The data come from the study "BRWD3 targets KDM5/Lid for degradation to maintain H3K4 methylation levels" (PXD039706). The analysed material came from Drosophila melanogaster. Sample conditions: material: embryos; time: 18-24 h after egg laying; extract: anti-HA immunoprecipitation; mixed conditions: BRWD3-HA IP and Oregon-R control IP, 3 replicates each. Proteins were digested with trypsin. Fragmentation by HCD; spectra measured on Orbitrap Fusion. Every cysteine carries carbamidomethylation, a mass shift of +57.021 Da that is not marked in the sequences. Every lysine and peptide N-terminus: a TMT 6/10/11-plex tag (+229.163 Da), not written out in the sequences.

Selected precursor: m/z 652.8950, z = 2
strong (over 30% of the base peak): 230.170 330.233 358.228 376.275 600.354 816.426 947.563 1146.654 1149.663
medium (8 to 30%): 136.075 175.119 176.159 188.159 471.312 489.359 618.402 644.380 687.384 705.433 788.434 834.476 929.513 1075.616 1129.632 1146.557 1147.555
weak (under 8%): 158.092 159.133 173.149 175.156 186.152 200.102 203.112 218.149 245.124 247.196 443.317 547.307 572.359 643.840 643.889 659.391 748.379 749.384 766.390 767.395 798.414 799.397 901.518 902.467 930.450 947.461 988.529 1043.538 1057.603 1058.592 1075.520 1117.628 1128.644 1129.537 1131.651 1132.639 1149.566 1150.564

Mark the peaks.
{"230.170": "intact tag", "330.233": "a1", "358.228": "b1", "376.275": "y1", "443.317": "a2", "471.312": "b2", "489.359": "y2", "572.359": "a3", "600.354": "b3", "618.402": "y3", "643.889": "prec-18(2+)", "644.380": "prec-17(2+)", "659.391": "a4", "687.384": "b4", "705.433": "y4", "788.434": "a5", "798.414": "b5-18", "799.397": "b5-17", "816.426": "b5", "834.476": "y5", "901.518": "a6", "929.513": "b6", "947.563": "y6"}

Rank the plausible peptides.
QLESELK
Certainty: secure, 99%

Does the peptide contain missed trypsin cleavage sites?
No, none.

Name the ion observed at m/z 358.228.
Ion: b1. m/z: 358.228. Corresponds to the first residue (Q), charge 1+.

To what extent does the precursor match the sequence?
The m/z calculates to 652.8949, so the error is +0.1 ppm.